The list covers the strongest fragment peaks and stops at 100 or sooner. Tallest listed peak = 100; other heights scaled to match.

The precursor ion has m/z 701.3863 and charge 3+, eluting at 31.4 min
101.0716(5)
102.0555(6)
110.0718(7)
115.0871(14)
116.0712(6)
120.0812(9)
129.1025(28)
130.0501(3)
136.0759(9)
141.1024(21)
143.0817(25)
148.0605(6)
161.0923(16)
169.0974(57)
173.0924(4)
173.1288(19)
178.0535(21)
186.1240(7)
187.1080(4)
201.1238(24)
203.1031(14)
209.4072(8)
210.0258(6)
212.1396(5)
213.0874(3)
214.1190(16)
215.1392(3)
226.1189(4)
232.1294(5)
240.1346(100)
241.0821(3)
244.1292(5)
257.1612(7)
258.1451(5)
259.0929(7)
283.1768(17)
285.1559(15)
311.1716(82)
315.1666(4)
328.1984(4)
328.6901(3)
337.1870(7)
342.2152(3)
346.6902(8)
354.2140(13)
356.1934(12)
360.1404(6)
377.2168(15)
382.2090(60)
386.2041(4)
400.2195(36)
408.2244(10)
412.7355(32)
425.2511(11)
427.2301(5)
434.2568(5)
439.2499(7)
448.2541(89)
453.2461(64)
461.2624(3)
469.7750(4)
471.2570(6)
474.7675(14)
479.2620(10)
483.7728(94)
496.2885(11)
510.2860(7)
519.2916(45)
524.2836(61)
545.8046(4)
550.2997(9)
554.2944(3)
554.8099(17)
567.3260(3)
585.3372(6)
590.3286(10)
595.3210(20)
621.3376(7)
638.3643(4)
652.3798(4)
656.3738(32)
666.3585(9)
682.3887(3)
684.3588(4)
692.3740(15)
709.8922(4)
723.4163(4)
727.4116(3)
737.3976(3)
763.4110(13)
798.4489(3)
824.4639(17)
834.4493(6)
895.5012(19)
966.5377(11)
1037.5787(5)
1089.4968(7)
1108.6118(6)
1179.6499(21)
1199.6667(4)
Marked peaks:
- 161.0923: y2
- 232.1294: y3
- 400.2195: y5
- 471.2570: y6
- 342.2152: b4
- 585.3372: b7
- 656.3738: b8
- 328.6901: b8^2
- 377.2168: b9^2
- 824.4639: b10
- 412.7355: b10^2
- 895.5012: b11
- 448.2541: b11^2
- 966.5377: b12
- 483.7728: b12^2
- 1037.5787: b13
- 519.2916: b13^2
- 1108.6118: b14
- 554.8099: b14^2
- 1179.6499: b15
- 590.3286: b15^2
- 709.8922: b18^2
- 143.0817: y2-18
- 214.1190: y3-18
- 285.1559: y4-18
- 496.2885: b6-18
- 567.3260: b7-18
- 638.3643: b8-18
- 439.2499: b11-18^2
- 474.7675: b12-18^2
- 510.2860: b13-18^2
- 545.8046: b14-18^2
- 226.1189: internal AAT-18
- 240.1346: internal AAP
- 244.1292: internal AAT
- 311.1716: internal AAPA
- 315.1666: internal AAAT
- 382.2090: internal PAAAA
- 453.2461: internal PAAAAA
ID: KAAAATAAPAAAAAAPAAAAAAPAAAA (confidence 99%)
Modifications: none
Formula: C91H152N28O29
Calculated monoisotopic mass: 2101.1280 Da
Precursor error: +4.3 ppm
Cleavages seen: 15 of 26
Residues the ladder does not order: K1-A4, A5-A7, P16-A18, P23-A24

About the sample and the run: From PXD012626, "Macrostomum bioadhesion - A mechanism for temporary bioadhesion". Taxon: Macrostomum lignano. Experimental condition: strain: DV1; material: tail tissue; extract: deglycosylated. Digested with Lys-N. Fragmentation by HCD; spectra measured on Q Exactive.